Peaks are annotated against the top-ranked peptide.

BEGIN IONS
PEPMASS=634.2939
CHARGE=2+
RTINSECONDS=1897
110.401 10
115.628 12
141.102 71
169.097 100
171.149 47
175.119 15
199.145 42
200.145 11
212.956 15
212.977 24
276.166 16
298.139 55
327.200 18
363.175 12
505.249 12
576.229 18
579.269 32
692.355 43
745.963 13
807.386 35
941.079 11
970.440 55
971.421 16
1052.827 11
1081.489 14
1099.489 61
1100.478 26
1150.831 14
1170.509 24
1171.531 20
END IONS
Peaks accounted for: {"141.102": "a2+", "169.097": "b2+", "175.119": "y1+", "276.166": "y2+", "298.139": "b3+", "576.229": "b5+", "579.269": "y5+", "692.355": "y6+", "807.386": "y7+", "970.440": "y8+", "1081.489": "y9-H2O+", "1099.489": "y9+", "1170.509": "y10+"}
Possible sequences:
  PAEYDISSETR - 99%
Elemental formula: C53H82N14O22
Calculated mass: 1266.5728 Da
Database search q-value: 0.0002
Stretches of unproven order: S7-E9

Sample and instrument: Source species: Bos taurus. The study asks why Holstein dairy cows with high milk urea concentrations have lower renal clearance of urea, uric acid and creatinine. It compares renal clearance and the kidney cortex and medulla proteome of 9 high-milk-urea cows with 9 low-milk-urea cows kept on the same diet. Experimental condition: strain: German Holstein; material: kidney cortex and medulla; medium: total mixed ration, 15% crude protein. The digesting enzyme was trypsin. Instrument used: Q Exactive HF.